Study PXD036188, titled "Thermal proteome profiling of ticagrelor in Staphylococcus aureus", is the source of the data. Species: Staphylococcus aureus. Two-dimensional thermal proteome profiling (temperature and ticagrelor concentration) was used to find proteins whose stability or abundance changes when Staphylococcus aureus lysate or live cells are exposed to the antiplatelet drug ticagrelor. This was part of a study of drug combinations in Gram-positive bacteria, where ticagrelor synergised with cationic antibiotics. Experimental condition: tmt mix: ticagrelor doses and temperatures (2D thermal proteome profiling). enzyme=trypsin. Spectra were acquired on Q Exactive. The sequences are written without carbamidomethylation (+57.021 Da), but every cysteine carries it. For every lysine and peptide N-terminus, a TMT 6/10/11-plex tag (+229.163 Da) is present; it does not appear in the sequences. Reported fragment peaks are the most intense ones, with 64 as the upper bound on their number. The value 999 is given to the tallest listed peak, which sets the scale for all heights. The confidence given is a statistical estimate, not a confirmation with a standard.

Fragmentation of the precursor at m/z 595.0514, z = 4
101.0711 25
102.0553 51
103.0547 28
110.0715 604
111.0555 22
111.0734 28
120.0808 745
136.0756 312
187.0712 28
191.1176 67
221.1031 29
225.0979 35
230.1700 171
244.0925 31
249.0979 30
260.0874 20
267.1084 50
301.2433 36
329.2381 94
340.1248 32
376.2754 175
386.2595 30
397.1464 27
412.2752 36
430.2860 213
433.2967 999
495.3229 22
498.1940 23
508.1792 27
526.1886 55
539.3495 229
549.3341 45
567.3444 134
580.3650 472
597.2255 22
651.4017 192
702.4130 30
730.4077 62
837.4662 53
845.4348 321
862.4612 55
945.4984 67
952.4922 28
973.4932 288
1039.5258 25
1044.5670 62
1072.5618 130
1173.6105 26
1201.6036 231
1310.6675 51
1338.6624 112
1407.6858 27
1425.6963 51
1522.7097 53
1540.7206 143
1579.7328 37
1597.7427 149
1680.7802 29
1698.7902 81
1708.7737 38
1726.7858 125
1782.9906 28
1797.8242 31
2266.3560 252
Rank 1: VTHYDQVEHSDGEAFGK - 0.99
Modifications: only the fixed ones | Elemental formula: C99[13C]8H159N25[15N]2O34 | From protein: Glutamate-1-semialdehyde 2,1-aminomutase 2 (hemL2, Q99T15) | Protein positions: 367-383 | Precursor neutral mass: 2376.176 Da
Interpreted peaks:
mz,ion
376.2754,y_1 +K
433.2967,y_2 +G
580.3650,y_3 +F
651.4017,y_4 +A
837.4662,y_6 +GE
952.4922,y_7 +D
1039.5258,y_8 +S
329.2381,b_1 +V
430.2860,b_2 +T
567.3444,b_3 +H
730.4077,b_4 +Y
845.4348,b_5 +D
973.4932,b_6 +Q
1072.5618,b_7 +V
1201.6036,b_8 +E
1338.6624,b_9 +H
1425.6963,b_10 +S
1540.7206,b_11 +D
1597.7427,b_12 +G
1726.7858,b_13 +E
1797.8242,b_14 +A
412.2752,b_2-H2O
549.3341,b_3-H2O
1407.6858,b_10-H2O
1522.7097,b_11-H2O
1579.7328,b_12-H2O
1708.7737,b_13-H2O
301.2433,a_1
539.3495,a_3
702.4130,a_4
945.4984,a_6
1044.5670,a_7
1173.6105,a_8
1310.6675,a_9
1698.7902,a_13
187.0712,int(GE)
225.0979,int(HS)
244.0925,int(DQ)
249.0979,int(EH-H2O)
260.0874,int(SDG)
267.1084,int(EH)
340.1248,int(HSD)
397.1464,int(HSDG)
101.0711,imm Q
102.0553,imm E
110.0715,imm H
120.0808,imm F
136.0756,imm Y
230.1700,whole tag
111.0734,imm H isotope